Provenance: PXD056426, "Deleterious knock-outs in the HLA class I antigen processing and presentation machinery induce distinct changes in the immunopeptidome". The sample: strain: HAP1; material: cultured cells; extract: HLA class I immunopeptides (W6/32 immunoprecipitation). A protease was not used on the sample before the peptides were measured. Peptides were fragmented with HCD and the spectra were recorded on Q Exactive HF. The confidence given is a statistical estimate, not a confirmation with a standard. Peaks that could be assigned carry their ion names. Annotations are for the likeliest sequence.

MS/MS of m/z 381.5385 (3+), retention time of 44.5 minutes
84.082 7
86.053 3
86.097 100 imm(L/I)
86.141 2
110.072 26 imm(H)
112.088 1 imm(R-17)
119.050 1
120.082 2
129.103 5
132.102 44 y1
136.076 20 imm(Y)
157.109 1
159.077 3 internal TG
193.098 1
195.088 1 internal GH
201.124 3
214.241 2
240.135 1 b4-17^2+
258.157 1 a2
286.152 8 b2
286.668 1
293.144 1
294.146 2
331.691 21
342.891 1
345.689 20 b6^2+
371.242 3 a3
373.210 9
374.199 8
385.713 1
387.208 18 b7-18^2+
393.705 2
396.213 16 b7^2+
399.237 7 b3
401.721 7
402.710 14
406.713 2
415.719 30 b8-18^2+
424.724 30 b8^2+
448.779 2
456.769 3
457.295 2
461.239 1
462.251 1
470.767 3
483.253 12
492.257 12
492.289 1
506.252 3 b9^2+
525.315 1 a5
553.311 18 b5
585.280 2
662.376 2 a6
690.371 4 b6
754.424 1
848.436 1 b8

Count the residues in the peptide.
Peptide length = 10 residues.

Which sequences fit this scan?
RELPGHTGYL
How sure: 99%
Alternatives: none close

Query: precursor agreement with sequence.
Since the calculated m/z is 381.5366, the error works out to +4.9 ppm.